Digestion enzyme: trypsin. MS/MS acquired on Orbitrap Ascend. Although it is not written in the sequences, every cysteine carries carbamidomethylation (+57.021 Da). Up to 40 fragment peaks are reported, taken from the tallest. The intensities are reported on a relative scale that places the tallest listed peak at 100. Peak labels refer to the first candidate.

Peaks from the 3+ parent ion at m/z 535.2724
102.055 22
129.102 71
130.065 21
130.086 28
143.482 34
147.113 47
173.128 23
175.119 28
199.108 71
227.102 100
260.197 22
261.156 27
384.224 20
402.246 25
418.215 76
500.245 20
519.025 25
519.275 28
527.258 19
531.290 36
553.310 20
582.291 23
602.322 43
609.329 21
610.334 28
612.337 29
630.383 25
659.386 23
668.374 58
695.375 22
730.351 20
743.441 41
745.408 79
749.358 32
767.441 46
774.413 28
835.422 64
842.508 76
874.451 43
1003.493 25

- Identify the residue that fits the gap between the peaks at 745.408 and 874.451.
  Spacing 129.043 -> glutamate (E), residue mass 129.043.

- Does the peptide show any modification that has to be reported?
  None to report.

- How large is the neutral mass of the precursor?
  That works out to 1602.795 Da: (m/z − 1.00728) × 3.

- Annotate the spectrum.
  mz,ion
147.113,y1
260.197,y2
630.383,y5
745.408,y6
874.451,y7
1003.493,y8
730.351,b6
129.102,y1-H2O
130.086,y1-NH3
102.055,Imm-E

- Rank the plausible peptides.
  GKWTQEEDEQLLK [confident, 99%]
Probably co-isolated: RVDELKGTLQTM[Oxidation]M[Oxidation]AENIR (4+), giving y1 175.119, y3 402.246, b4 500.245, y4 531.290, y5 602.322, y6 749.358